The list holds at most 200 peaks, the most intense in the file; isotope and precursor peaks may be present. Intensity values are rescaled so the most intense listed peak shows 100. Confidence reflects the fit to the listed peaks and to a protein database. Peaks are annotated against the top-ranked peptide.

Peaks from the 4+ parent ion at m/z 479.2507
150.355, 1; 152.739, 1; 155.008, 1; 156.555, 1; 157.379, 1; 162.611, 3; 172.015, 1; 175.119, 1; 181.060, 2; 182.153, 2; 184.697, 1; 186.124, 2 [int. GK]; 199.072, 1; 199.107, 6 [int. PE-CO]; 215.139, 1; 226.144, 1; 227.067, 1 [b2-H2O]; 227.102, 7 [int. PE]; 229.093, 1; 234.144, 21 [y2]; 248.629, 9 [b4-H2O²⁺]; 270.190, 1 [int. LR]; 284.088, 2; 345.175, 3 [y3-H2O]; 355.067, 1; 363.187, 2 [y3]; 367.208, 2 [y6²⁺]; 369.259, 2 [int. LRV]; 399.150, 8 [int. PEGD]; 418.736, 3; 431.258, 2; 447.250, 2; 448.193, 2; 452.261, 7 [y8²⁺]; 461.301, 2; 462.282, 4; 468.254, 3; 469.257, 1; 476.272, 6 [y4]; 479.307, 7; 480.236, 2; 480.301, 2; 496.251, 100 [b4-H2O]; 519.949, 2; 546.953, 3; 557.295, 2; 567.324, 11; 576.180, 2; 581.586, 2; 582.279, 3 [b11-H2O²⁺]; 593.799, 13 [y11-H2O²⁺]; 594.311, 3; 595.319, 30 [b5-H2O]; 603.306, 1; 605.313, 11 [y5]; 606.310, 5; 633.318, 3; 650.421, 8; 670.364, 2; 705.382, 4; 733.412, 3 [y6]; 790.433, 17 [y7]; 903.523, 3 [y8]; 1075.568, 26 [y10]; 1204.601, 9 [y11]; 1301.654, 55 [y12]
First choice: EDLRVPEGDLGKEIESK 99%
PTMs: none | Elemental formula: C81H136N22O31 | Precursor mass error: -0.3 ppm | Matched intensity: 77% | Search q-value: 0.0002 | Observed mass: 1912.974 Da | Residues the ladder does not order: E1-V5, G8-D9, S16-K17

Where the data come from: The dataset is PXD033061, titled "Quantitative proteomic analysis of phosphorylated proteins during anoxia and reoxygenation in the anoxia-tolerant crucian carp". The sample originates from Carassius carassius. The sample: material: brain; extract: phosphopeptides (TiO2 enrichment). The sample was digested using trypsin. MS used: Q Exactive.